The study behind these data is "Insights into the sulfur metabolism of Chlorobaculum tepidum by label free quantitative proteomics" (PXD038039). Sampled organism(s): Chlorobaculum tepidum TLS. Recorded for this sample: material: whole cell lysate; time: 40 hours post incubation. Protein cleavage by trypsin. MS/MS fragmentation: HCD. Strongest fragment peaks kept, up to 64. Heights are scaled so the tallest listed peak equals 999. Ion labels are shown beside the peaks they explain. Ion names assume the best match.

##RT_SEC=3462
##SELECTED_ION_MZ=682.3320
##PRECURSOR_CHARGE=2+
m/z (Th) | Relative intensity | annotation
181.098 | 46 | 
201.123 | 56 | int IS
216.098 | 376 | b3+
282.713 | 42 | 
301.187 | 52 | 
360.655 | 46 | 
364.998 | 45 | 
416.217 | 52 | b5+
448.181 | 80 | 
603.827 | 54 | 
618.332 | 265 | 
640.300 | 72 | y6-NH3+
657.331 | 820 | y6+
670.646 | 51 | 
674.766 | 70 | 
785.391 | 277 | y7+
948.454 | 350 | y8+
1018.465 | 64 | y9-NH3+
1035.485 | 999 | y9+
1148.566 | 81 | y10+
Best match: SGAISYQPNAAER
How sure: high, 90%
Modifications: none; Monoisotopic mass: 1362.6528 Da; Matched intensity: 81%; Bond coverage: 5 of 12; Neutral mass: 1362.649 Da